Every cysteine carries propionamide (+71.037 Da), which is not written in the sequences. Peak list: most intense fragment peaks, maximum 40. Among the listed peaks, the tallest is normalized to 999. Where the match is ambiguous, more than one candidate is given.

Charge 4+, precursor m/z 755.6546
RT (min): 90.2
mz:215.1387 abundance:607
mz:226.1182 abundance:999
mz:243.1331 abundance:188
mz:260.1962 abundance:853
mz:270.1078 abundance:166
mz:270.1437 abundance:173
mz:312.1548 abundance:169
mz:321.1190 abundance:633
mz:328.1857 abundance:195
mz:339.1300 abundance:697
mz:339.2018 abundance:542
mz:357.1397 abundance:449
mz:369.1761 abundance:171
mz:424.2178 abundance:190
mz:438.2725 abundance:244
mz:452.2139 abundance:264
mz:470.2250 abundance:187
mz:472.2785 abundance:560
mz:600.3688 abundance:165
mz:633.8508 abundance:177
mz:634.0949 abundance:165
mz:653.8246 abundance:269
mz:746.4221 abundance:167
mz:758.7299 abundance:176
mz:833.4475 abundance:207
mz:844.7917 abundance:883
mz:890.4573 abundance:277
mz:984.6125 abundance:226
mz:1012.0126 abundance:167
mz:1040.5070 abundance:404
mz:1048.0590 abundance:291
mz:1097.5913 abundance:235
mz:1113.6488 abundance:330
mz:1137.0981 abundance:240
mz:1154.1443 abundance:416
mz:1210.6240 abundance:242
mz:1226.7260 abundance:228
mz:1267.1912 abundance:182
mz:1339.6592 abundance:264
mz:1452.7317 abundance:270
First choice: EASSLPQLVEM[Oxidation]IVDHQIETGLLKPDLK, high, 90%
Elemental formula: C133H223N33O44S
Calculated mass: 3018.5947 Da
Precursor error: -1.8 ppm
Source protein: Electrogenic sodium bicarbonate cotransporter 1 (SLC4A4, Q9GL77)
Species: Bos taurus
Observed mass: 3018.589 Da
Residues the ladder does not order: E1-L5, P6-Q7, E10-D14, H15-Q16, T19-L22, P24-D25, L26-K27
Fragment ions:
226.1182: int PQ
844.7917: y22 3+
260.1962: y2
215.1387: int IE-CO
472.2785: y4
339.2018: int LPQ
357.1397: b4-H2O
1154.1443: y20 2+
1113.6488: y10
1048.0590: y18 2+
438.2725: int PQLV
1210.6240: b22 2+
1097.5913: y19 2+
1226.7260: y11
984.6125: y9
328.1857: int IVD
243.1331: int IE
470.2250: b5-H2O
746.4221: y13 2+
270.1078: b3-H2O
600.3688: y5

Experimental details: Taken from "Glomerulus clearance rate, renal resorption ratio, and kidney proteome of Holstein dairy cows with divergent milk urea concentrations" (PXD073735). Taxonomy: Bos taurus. Sample details: strain: German Holstein; material: kidney cortex and medulla; medium: total mixed ration, 15% crude protein. Enzymatic digestion was performed using trypsin. Instrument for these spectra: Q Exactive HF.